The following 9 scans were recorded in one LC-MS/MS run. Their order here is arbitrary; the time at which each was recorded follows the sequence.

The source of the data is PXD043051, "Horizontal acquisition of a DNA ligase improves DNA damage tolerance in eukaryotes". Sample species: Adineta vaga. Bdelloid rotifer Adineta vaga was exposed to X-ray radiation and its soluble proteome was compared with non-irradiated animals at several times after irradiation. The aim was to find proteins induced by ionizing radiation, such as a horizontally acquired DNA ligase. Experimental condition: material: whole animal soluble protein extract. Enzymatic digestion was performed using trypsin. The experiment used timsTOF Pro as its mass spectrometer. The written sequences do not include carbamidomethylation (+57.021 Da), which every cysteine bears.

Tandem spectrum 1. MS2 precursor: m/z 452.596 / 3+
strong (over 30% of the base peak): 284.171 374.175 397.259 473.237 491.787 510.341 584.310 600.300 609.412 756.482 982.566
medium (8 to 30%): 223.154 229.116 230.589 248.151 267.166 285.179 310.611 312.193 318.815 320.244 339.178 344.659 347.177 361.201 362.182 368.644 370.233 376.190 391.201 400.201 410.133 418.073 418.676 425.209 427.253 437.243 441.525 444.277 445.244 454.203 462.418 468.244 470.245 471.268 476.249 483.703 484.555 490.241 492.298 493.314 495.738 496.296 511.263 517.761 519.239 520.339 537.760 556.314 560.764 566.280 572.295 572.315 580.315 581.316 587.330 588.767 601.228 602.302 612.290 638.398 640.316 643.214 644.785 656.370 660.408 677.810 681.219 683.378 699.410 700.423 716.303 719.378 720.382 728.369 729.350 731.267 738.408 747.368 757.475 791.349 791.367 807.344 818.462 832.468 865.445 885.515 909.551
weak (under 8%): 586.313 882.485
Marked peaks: [(284.171, "y2"), (370.233, "y6-NH3²⁺"), (397.259, "y3"), (473.237, "internal PEFV"), (491.787, "y8²⁺"), (493.314, "y4-NH3"), (510.341, "y4"), (584.310, "internal PLPEF"), (600.300, "b5"), (609.412, "y5"), (683.378, "internal PLPEFV"), (699.410, "internal PEFVII"), (719.378, "a6"), (729.350, "b6-H2O"), (747.368, "b6"), (756.482, "y6"), (885.515, "y7"), (982.566, "y8")]
Best candidate: YPLPEFVIIHK - confident
Recorded at 66.3 min

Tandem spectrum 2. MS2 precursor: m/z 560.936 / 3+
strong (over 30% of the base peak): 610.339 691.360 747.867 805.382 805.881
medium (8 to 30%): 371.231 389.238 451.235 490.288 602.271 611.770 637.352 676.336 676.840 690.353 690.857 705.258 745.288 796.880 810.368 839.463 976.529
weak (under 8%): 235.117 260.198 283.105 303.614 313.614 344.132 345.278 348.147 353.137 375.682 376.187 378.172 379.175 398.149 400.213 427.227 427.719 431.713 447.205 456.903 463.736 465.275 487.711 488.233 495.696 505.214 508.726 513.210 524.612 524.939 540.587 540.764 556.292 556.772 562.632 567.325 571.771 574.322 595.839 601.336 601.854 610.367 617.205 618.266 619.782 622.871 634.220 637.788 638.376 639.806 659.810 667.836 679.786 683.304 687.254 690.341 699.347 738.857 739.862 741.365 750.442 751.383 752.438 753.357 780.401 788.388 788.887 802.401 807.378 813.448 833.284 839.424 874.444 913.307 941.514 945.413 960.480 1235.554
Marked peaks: [(260.198, "y2"), (344.132, "b6-H2O²⁺"), (353.137, "b6²⁺"), (371.231, "y3-H2O"), (389.238, "y3"), (490.288, "y4"), (601.336, "y10-H2O²⁺"), (610.339, "y10²⁺"), (637.352, "y5"), (637.788, "b11-H2O²⁺"), (687.254, "b6-H2O"), (690.353, "y11²⁺"), (690.857, "y11²⁺ isotope"), (691.360, "y11²⁺ 2nd isotope"), (705.258, "b6"), (738.857, "y12-H2O²⁺"), (747.867, "y12²⁺"), (750.442, "y6"), (796.880, "y13-NH3²⁺"), (805.382, "y13²⁺"), (805.881, "y13²⁺ isotope"), (976.529, "y8")]
Best candidate: ADDCSRPEIFTELK - confident
Recorded at 46.5 min

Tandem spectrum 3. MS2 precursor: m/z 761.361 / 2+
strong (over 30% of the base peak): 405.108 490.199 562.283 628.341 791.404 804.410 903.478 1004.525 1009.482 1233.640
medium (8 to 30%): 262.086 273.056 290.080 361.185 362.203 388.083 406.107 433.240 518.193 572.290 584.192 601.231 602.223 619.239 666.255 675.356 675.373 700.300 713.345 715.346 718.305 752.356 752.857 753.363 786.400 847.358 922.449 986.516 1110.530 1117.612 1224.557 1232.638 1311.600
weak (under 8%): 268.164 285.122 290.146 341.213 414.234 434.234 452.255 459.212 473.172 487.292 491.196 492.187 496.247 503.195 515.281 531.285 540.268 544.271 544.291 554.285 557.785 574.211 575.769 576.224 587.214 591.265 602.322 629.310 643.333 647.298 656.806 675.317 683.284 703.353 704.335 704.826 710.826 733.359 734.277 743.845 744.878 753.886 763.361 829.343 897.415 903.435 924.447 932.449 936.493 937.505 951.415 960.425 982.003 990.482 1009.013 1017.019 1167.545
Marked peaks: [(262.086, "a2"), (290.080, "b2"), (362.203, "y3"), (405.108, "b3"), (433.240, "y4"), (459.212, "internal EDIT"), (490.199, "a4"), (518.193, "b4"), (544.271, "y5-H2O"), (562.283, "y5"), (601.231, "b5-H2O"), (619.239, "b5"), (675.373, "y6"), (700.300, "b6-H2O"), (718.305, "b6"), (752.356, "parent-H2O²⁺"), (752.857, "parent-H2O²⁺ isotope"), (753.363, "parent-H2O²⁺ 2nd isotope"), (786.400, "y7-H2O"), (804.410, "y7"), (829.343, "b7-H2O"), (847.358, "b7"), (903.478, "y8"), (986.516, "y9-H2O"), (1004.525, "y9"), (1117.612, "y10"), (1232.638, "y11"), (1233.640, "y11 isotope")]
Best candidate: CEDITVELEASQK - confident
Recorded at 45.7 min

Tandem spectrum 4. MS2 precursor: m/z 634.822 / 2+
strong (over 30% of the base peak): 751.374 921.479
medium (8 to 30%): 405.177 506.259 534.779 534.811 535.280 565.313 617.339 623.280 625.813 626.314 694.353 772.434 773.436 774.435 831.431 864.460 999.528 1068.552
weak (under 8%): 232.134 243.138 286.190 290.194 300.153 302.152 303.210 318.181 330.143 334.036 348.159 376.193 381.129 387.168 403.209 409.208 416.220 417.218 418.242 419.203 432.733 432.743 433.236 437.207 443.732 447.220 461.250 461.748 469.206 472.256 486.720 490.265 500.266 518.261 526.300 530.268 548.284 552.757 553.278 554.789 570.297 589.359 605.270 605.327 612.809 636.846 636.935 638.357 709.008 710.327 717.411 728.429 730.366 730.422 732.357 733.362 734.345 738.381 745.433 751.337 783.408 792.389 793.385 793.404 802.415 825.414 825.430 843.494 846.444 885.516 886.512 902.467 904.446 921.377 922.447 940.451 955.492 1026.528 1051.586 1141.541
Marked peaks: [(286.190, "y2-NH3"), (300.153, "internal IGE"), (303.210, "y2"), (318.181, "internal FGI"), (330.143, "b3-H2O"), (348.159, "b3"), (376.193, "y6²⁺"), (387.168, "b4-H2O"), (405.177, "b4"), (418.242, "y3"), (419.203, "internal FDR"), (432.733, "y7²⁺"), (461.250, "y8²⁺"), (490.265, "a5"), (518.261, "b5"), (534.779, "y9²⁺"), (535.280, "y9²⁺ isotope"), (548.284, "y4-NH3"), (552.757, "b10-H2O²⁺"), (565.313, "y4"), (570.297, "y10²⁺"), (625.813, "parent-H2O²⁺"), (626.314, "parent-NH3²⁺"), (694.353, "y5"), (733.362, "y6-H2O"), (734.345, "y6-NH3"), (751.374, "y6"), (846.444, "y7-H2O"), (864.460, "y7"), (904.446, "y8-NH3"), (921.479, "y8"), (1068.552, "y9")]
Best candidate: EAFGIGEFDRK - confident
Recorded at 41.7 min

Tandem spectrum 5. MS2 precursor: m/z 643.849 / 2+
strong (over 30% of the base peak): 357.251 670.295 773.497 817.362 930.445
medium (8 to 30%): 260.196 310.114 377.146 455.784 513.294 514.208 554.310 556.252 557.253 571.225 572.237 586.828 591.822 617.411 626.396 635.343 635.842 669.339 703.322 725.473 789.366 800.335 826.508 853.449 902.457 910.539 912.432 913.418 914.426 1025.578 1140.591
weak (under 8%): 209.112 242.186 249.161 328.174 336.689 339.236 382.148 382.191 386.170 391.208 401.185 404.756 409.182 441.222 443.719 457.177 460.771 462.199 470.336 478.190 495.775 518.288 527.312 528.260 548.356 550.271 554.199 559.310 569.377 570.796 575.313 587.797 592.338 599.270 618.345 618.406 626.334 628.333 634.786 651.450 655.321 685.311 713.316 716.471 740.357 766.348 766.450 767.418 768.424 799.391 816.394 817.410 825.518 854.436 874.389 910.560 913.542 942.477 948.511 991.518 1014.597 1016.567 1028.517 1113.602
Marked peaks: [(242.186, "y2-H2O"), (260.196, "y2"), (310.114, "internal DHG"), (357.251, "y3"), (377.146, "b3"), (409.182, "b7²⁺"), (455.784, "y8²⁺"), (470.336, "y4"), (513.294, "y9²⁺"), (514.208, "b4"), (554.199, "b5-NH3"), (570.796, "b10²⁺"), (571.225, "b5"), (586.828, "y10²⁺"), (617.411, "y5"), (635.343, "parent-NH3²⁺"), (635.842, "parent-NH3²⁺ isotope"), (670.295, "b6"), (716.471, "y6"), (773.497, "y7"), (789.366, "a7"), (800.335, "b7-NH3"), (817.362, "b7"), (902.457, "a8"), (910.560, "y8"), (912.432, "b8-H2O"), (913.418, "b8-NH3"), (930.445, "b8"), (1025.578, "y9"), (1140.591, "b10")]
Best candidate: NFDHGVFIPLK - confident
Recorded at 52.6 min

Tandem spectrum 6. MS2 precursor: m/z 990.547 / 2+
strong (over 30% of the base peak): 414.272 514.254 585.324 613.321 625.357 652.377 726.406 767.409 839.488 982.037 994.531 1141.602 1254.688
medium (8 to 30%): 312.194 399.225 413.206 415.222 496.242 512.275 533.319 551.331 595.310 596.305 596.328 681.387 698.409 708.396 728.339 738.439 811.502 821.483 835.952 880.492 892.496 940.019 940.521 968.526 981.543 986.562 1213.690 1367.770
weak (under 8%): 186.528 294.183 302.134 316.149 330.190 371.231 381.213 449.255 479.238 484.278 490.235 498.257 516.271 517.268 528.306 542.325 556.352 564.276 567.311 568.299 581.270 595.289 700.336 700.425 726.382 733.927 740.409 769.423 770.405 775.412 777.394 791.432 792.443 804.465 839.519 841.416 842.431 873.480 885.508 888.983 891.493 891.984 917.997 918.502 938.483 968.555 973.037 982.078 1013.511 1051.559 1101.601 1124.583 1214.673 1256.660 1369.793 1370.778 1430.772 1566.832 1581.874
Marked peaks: [(294.183, "b3-H2O"), (302.134, "internal SDV"), (312.194, "b3"), (316.149, "internal LSD"), (371.231, "a4"), (381.213, "b4-H2O"), (399.225, "b4"), (413.206, "internal PLSD"), (414.272, "y4"), (415.222, "internal LSDV"), (449.255, "internal THPL"), (490.235, "internal FNID"), (496.242, "b5-H2O"), (512.275, "internal PLSDV"), (514.254, "b5"), (551.331, "y5"), (585.324, "a6"), (595.310, "b6-H2O"), (613.321, "b6"), (625.357, "internal PLSDVL"), (652.377, "y6"), (698.409, "a7"), (708.396, "b7-H2O"), (726.406, "b7"), (733.927, "y13²⁺"), (767.409, "y7"), (775.412, "b14-NH3²⁺"), (791.432, "y14²⁺"), (821.483, "b8-H2O"), (839.488, "b8"), (880.492, "y8"), (888.983, "b16²⁺"), (891.493, "y16²⁺"), (940.019, "y17²⁺"), (940.521, "y17²⁺ isotope"), (968.555, "b9-H2O"), (981.543, "parent-H2O²⁺"), (982.037, "parent-NH3²⁺"), (986.562, "b9"), (994.531, "y9"), (1124.583, "y10-NH3"), (1141.602, "y10"), (1213.690, "b11"), (1254.688, "y11"), (1367.770, "y12"), (1566.832, "b14"), (1581.874, "y14")]
Best candidate: TPLSDVLIFNIDTHPLGK - confident
Recorded at 84.0 min

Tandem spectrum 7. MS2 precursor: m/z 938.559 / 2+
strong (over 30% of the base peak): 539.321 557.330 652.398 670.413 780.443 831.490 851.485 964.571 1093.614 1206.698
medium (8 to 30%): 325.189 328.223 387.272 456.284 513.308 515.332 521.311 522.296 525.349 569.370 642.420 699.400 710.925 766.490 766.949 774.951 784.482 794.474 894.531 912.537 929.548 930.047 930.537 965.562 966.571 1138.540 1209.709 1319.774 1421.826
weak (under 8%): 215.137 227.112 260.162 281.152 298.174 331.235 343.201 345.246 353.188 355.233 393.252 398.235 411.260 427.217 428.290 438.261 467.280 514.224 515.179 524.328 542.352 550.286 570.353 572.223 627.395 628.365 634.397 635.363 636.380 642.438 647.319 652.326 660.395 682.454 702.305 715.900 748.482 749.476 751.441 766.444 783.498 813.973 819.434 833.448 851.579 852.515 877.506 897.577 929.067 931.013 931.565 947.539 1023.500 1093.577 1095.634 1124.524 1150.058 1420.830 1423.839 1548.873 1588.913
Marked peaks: [(215.137, "b2"), (325.189, "internal LQT-H2O"), (328.223, "b3"), (343.201, "internal LQT"), (355.233, "internal ILQ"), (387.272, "y3"), (428.290, "a4"), (456.284, "b4"), (515.332, "y4"), (539.321, "b5-H2O"), (557.330, "b5"), (635.363, "y5-NH3"), (642.420, "a6"), (652.398, "y5"), (660.395, "y11²⁺"), (670.413, "b6"), (710.925, "y12²⁺"), (766.444, "y13-NH3²⁺"), (774.951, "y13²⁺"), (780.443, "y6"), (783.498, "b7"), (831.490, "y14²⁺"), (851.485, "y7"), (894.531, "b8-H2O"), (912.537, "b8"), (929.548, "parent-H2O²⁺"), (930.047, "parent-NH3²⁺"), (947.539, "y8-NH3"), (964.571, "y8"), (1093.614, "y9"), (1206.698, "y10"), (1319.774, "y11"), (1420.830, "y12"), (1421.826, "y12 isotope"), (1548.873, "y13"), (1588.913, "b14")]
Best candidate: TILQTIIEIAQHQVIR - confident
Recorded at 95.2 min

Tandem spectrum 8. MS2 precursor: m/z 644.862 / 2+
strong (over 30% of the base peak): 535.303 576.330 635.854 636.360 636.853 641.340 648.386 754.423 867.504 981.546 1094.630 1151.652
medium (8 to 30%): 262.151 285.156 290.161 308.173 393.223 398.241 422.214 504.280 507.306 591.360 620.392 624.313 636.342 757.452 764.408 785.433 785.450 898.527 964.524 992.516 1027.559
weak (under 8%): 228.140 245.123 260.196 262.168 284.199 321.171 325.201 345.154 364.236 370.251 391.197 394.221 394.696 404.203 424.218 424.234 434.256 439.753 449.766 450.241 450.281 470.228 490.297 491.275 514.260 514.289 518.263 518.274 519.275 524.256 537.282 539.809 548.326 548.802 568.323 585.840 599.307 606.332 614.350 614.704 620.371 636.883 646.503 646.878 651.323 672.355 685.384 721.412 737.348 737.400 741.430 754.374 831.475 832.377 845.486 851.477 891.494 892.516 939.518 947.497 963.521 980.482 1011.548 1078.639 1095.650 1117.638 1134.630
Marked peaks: [(245.123, "y2-NH3"), (262.151, "y2"), (285.156, "internal GIN"), (290.161, "b3-H2O"), (308.173, "b3"), (321.171, "y5²⁺"), (364.236, "internal LLH"), (391.197, "y3"), (393.223, "b7²⁺"), (394.221, "a4"), (398.241, "internal GINL"), (404.203, "b4-H2O"), (422.214, "b4"), (434.256, "y7²⁺"), (449.766, "b8²⁺"), (491.275, "y8²⁺"), (504.280, "y4"), (507.306, "a5"), (514.289, "b9²⁺"), (518.274, "b5-NH3"), (535.303, "b5"), (548.802, "b10-H2O²⁺"), (576.330, "y10²⁺"), (620.392, "a6"), (624.313, "y5-NH3"), (635.854, "parent-H2O²⁺"), (636.342, "parent-NH3²⁺"), (636.360, "parent-H2O²⁺ isotope"), (641.340, "y5"), (648.386, "b6"), (737.400, "y6-NH3"), (754.423, "y6"), (785.450, "b7"), (867.504, "y7"), (898.527, "b8"), (963.521, "y8-H2O"), (964.524, "y8-NH3"), (981.546, "y8"), (1027.559, "b9"), (1094.630, "y9"), (1134.630, "y10-NH3"), (1151.652, "y10")]
Best candidate: HGINLLHIESR - confident
Recorded at 32.3 min

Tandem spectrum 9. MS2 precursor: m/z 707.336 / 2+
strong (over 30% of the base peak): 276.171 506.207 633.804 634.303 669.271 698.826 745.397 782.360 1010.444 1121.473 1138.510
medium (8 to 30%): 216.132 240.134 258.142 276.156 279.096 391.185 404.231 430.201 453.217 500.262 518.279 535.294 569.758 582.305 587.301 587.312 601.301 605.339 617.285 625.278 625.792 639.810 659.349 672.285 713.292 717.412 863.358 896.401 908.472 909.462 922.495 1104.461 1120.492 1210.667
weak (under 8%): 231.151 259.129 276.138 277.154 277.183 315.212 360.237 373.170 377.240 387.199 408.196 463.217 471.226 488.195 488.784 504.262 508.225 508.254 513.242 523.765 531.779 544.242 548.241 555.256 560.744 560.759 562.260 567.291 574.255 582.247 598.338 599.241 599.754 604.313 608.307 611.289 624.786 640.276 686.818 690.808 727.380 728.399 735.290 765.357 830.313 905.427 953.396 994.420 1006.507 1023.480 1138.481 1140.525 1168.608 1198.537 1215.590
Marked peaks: [(258.142, "y2-H2O"), (259.129, "y2-NH3"), (276.156, "y2"), (276.171, "b2"), (277.154, "internal IY"), (279.096, "internal YD"), (373.170, "y3-H2O"), (387.199, "b3-NH3"), (391.185, "y3"), (404.231, "b3"), (488.195, "y4-H2O"), (500.262, "b4-H2O"), (506.207, "y4"), (518.279, "b4"), (560.744, "y9-H2O²⁺"), (560.759, "b9-H2O²⁺"), (569.758, "b9²⁺"), (624.786, "y10-H2O²⁺"), (625.278, "b10-H2O²⁺"), (633.804, "y10²⁺"), (634.303, "y10²⁺ isotope"), (669.271, "y5"), (698.826, "parent-NH3²⁺"), (727.380, "b6-H2O"), (745.397, "b6"), (782.360, "y6"), (896.401, "y7"), (908.472, "b7"), (1010.444, "y8"), (1023.480, "b8"), (1120.492, "b9-H2O"), (1121.473, "b9-NH3"), (1138.510, "b9")]
Best candidate: FKQNNIYDDEK - confident
Recorded at 14.8 min